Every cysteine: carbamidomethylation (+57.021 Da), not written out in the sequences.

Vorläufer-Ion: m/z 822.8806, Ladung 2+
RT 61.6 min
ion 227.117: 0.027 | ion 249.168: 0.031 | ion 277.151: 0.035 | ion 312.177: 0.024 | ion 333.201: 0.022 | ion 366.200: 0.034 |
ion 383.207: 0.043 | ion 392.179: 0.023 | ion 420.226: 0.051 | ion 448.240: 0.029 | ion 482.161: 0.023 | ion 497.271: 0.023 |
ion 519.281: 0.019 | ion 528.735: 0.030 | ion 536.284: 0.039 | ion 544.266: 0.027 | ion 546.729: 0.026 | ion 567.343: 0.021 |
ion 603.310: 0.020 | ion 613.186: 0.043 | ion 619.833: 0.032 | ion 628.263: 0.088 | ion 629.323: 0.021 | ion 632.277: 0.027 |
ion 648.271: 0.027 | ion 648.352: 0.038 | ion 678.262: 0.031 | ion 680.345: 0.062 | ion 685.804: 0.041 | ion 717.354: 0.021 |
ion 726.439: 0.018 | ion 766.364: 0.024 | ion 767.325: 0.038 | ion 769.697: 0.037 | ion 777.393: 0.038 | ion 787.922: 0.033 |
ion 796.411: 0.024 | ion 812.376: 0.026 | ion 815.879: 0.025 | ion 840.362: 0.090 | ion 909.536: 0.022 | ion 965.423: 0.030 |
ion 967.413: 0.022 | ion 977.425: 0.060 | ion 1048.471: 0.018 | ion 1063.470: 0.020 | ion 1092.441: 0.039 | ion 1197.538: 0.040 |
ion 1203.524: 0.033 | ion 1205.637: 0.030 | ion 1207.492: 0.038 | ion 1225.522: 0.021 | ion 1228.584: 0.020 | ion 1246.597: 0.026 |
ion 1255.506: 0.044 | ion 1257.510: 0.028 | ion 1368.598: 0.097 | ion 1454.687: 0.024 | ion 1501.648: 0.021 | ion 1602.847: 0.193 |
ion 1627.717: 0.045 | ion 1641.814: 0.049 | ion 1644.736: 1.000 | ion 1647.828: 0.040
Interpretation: LYIYDHCPYCLK [0.99]
Elemental formula: C76H109N17O20S2; Mass error: -0.6 ppm; Cleavages seen: 7 of 11; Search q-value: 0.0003; From protein: Glutaredoxin 2 (grxB, P0AC61); Species: Escherichia coli; Residues whose order the peaks leave open: L1-Y2, P8-Y9, C10-K12
What each peak is: 1644.736: p; 1368.598: y(10); 840.362: y(6); 628.263: y(9)^2; 680.345: y(5); 977.425: y(7); 420.226: y(3); 1255.506: y(9); 1092.441: y(8); 1207.492: b(9)-18; 277.151: b(2); 965.423: b(7); 546.729: y(8)^2; 1225.522: b(9)

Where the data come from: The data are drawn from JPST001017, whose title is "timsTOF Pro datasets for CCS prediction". This sample is of Escherichia coli origin. Recorded for this sample: run type: fraction series; extract: tryptic digest, SCX StageTip fractionation; fraction: SCX fraction 1. Proteins were cut into peptides with trypsin. The instrument was timsTOF Pro.